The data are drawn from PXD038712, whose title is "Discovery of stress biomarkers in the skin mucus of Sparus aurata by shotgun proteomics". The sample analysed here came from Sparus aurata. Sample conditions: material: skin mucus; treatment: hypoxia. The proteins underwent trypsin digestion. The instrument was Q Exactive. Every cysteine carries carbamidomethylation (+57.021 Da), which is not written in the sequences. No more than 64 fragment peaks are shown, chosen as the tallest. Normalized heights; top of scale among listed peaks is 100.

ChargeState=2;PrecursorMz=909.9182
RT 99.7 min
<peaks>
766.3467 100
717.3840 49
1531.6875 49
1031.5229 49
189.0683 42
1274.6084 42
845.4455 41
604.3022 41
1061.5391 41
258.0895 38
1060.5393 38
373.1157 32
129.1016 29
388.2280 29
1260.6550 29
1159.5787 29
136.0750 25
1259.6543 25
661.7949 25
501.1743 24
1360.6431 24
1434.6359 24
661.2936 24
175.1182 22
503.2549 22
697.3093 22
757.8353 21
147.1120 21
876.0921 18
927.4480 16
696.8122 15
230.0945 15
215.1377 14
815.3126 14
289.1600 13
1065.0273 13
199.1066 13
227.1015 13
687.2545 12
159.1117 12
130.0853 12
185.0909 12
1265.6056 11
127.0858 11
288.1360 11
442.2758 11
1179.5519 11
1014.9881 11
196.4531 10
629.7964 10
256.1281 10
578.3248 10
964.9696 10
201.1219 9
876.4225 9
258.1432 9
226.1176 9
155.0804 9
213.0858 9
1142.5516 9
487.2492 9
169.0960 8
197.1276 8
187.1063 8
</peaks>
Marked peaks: 175.1182: y1+ +R | 289.1600: y2+ +N | 388.2280: y3+ +V | 503.2549: y4+ +D | 604.3022: y5+ +T | 717.3840: y6+ +L | 845.4455: y7+ +Q | 1031.5229: y8+ +W | 1159.5787: y9+ +Q | 1274.6084: y10+ +D | 1434.6359: y11+ +C | 1531.6875: y12+ +P | 766.3467: y12++ | 189.0683: b2+ +MG | 288.1360: b3+ +V | 1142.5516: y9-NH3+ | 757.8353: y12-NH3++ | 197.1276: int. VP | 215.1377: int. LT | 230.0945: int. PC-CO | 258.0895: int. PC | 373.1157: int. PCD | 501.1743: int. PCDQ | 687.2545: int. PCDQW | 815.3126: int. PCDQWQ
Matches:
1) MGVPCDQWQLTDVNR (confidence 0.99)
Mods: only the fixed ones | Elemental formula: C76H119N23O25S2 | Calculated mass: 1817.8189 Da | Error: +1.6 ppm | Intensity explained: 55% | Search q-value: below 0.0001 | Observed mass: 1817.822 Da